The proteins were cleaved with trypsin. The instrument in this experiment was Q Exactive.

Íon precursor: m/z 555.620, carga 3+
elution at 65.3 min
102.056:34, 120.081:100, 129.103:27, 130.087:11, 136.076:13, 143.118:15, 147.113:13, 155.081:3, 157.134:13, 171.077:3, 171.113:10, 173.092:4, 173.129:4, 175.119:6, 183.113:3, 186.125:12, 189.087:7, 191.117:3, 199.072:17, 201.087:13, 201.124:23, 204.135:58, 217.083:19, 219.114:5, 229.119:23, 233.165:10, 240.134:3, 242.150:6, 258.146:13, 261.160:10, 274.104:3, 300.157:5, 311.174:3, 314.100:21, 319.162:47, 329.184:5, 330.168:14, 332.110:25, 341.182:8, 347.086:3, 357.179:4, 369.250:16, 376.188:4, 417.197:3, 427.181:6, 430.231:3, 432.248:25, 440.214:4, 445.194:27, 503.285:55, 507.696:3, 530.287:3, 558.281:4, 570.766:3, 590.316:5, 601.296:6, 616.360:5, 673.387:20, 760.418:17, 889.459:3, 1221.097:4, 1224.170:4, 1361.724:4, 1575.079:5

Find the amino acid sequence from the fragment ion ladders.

The uncharged mass of the precursor at m/z 555.620 (3+) is 1663.838 Da.

Start at 19.018 (water plus a proton) and follow the y series from the C-terminus:
y1 147.113: +128.095 = K
y2 204.135: +57.022 = G
y3 319.162: +115.027 = D
y4 432.248: +113.086 = L/I
y5 503.285: +71.037 = A
y6 616.360: +113.075 = L/I
y7 673.387: +57.027 = G
y8 760.418: +87.031 = S
y9 889.459: +129.041 = E
Subtracting the last y ion from MH+: 775.39 = residues left unassigned

b ions: N-terminus first, starting mass one proton (1.007):
b2 229.119: +228.112 = a mass that would fit D + L/I, or E + V, or M + P
b3 330.168: +101.049 = T
b4 445.194: +115.026 = D
b5 558.281: +113.087 = L/I

Across the two ladders, b 558.281 to the complement of y 889.459: 218.11 = a mass that would fit A + F

Reading, N- to C-terminus: [228.112 Da]TDL[218.11 Da]ESGLALDGK (unresolved stretches are given as masses). Each L may be isoleucine.

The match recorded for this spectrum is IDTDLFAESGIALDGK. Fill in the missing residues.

228.112 = ID (calculated 228.111)
218.11 = FA (calculated 218.106)
Calculated mass 1663.830 Da; observed 1663.838 Da.

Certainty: 0.99
Peak identities:
immonium F 120.081
y2 204.135
y5 503.285
y3 319.162
immonium E 102.056
b4 445.194
y1-H2O 129.103
internal DTD 332.110
y4 432.248
a2 201.124
b2 229.119
internal DTD-H2O 314.100
y7 673.387
internal DT 217.083
internal DT-H2O 199.072
y8 760.418
internal GI-CO 143.118
b3 330.168
internal AE 201.087
internal SGI 258.146
y1 147.113
y2-H2O 186.125
y1-NH3 130.087
internal LF-CO 233.165
internal GI 171.113
internal LF 261.160
internal DT-CO 189.087
b4-H2O 427.181
internal GIA 242.150
internal SGIA 329.184
internal FA 219.114
internal ALD 300.157
y6 616.360
internal DLF 376.188
internal AE-CO 173.092
b5 558.281
internal ALDG 357.179
a5 530.287
internal SGI-H2O 240.134
y9 889.459
a4 417.197
internal FA-CO 191.117
internal ESG 274.104